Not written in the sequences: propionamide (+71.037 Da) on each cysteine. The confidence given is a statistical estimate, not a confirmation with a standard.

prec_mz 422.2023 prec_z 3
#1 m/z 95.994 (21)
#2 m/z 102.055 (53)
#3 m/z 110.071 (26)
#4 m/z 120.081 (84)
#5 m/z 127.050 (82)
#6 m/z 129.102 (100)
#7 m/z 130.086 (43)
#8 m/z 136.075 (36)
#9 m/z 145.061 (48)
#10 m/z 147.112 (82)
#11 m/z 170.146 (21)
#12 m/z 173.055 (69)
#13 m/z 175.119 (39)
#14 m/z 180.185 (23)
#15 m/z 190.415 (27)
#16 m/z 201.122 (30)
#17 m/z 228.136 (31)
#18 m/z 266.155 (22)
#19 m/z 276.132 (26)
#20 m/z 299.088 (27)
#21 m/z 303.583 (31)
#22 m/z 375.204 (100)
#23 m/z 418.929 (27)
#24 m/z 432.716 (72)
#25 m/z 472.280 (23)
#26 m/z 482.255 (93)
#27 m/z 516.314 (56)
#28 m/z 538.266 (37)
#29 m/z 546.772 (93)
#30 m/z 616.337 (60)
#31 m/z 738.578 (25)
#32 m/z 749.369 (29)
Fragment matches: 175.119 [y1] | 375.204 [y3] | 266.155 [y4++] | 432.716 [y7++] | 482.255 [y8++] | 546.772 [y9++] | 173.055 [b2] | 538.266 [y9-NH3++] | 145.061 [a2] | 102.055 [immonium E] | 120.081 [immonium F]
Top candidate: GDEVDFARAER
Match confidence: 99%
Alternatives: nothing close
Matched intensity: 46%
Bond coverage: 6 of 10
Protein match: N(G),N(G)-dimethylarginine dimethylaminohydrolase 1 (DDAH1, P56965)
Position in protein: 35-45
Taxon: Bos taurus
Measured neutral mass: 1263.585 Da

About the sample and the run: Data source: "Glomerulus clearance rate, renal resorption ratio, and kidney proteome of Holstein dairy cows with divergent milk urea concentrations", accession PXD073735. Sample organism: Bos taurus. Experimental condition: strain: German Holstein; material: kidney cortex and medulla; medium: total mixed ration, 15% crude protein. Cleavage enzyme: trypsin. Instrument = Q Exactive HF.